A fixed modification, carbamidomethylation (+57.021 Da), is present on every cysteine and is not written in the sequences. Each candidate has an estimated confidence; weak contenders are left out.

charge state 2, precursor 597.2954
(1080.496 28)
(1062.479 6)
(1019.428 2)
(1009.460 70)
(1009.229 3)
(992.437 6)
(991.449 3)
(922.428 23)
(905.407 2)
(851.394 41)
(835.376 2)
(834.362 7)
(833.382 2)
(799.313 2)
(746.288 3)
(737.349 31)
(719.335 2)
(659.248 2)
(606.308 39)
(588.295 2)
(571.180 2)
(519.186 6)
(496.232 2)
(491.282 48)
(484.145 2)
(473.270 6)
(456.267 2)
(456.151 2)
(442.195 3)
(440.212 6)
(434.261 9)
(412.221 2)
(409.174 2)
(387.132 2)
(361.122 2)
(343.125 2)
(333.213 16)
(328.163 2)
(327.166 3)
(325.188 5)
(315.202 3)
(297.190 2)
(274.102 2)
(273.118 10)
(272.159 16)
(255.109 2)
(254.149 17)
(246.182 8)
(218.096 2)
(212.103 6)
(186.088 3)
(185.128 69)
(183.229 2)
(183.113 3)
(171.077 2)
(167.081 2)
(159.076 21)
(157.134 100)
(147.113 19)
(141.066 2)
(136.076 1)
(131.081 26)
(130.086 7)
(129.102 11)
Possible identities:
#1 IASANMDGTSVK, high
Chemical formula: C48H84N14O19S
Bond coverage: 11 of 11
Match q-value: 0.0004
From protein: Low-density lipoprotein receptor-related protein 2 (LRP2, P98164)
Location: 1900-1911
Species: Homo sapiens
Ion assignments:
y1-H2O	129.102
y1-NH3	130.086
internal-AS-CO	131.081
internal-AS-H2O	141.066
y1	147.113
a2	157.134
internal-AS	159.076
b2	185.128
internal-AN	186.088
y2	246.182
b3-H2O	254.149
internal-SAN-H2O	255.109
b3	272.159
internal-SAN	273.118
internal-DGT	274.102
y3-H2O	315.202
b4-H2O	325.188
y3	333.213
y4	434.261
b5-NH3	440.212
y5-H2O	473.270
y5	491.282
y10-H2O(2+)	496.232
precursor-H2O(2+)	588.295
y6	606.308
y7-H2O	719.335
y7	737.349
y8-H2O	833.382
y8-NH3	834.362
y8	851.394
y9-NH3	905.407
y9	922.428
y10-H2O	991.449
y10-NH3	992.437
y10	1009.460
y11-H2O	1062.479
y11	1080.496

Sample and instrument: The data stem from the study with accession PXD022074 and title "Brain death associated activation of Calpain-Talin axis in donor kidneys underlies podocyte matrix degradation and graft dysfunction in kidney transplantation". The analysed material came from Homo sapiens. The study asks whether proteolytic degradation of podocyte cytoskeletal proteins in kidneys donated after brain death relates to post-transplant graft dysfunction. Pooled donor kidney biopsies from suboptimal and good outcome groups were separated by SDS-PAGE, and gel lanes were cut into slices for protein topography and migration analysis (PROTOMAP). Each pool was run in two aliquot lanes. Conditions of this sample: run type: fraction series; material: kidney cortex biopsy, pooled; fraction: gel slice 01. The proteins underwent trypsin digestion. MS/MS acquired on Q Exactive HF.